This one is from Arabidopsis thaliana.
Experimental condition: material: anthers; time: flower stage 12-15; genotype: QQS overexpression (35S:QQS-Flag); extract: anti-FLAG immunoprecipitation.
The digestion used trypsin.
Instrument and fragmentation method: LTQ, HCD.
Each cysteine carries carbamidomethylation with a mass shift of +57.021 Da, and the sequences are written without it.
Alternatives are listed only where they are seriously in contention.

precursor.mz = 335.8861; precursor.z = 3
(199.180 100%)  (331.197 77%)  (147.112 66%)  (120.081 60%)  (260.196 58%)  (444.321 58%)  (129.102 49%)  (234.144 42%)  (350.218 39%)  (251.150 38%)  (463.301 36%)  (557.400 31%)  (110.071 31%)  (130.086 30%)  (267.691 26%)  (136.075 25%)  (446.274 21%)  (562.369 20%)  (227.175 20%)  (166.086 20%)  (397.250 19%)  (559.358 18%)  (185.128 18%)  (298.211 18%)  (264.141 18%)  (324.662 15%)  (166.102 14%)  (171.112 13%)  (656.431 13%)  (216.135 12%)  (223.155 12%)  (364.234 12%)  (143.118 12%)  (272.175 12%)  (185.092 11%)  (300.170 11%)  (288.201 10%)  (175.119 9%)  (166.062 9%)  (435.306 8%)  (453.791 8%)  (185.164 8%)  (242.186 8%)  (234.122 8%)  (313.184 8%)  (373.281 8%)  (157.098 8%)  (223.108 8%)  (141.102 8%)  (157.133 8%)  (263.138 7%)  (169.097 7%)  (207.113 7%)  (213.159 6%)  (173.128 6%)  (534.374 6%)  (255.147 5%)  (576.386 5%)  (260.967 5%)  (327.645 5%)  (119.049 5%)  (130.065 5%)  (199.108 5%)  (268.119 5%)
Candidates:
#1 VLHLVLPSK	99%
Calculated mass: 1004.6383 Da | Mass error: -1.8 ppm | Explained intensity: 41% | Bond coverage: 8 of 8 | Cleavage: one end was not made by the enzyme
Explained peaks:
y3	331.197
y1	147.112
y1-H2O	129.102
y2	234.144
b3	350.218
b4	463.301
H immonium	110.071
y1-NH3	130.086
b5	562.369
y7 2+	397.250
y3 2+	166.102
y6	656.431
y2-H2O	216.135
LHL internal	364.234
y5 2+	272.175
a4	435.306
y8 2+	453.791
a2	185.164
y3-H2O	313.184
y3-H2O 2+	157.098
b2	213.159
a5	534.374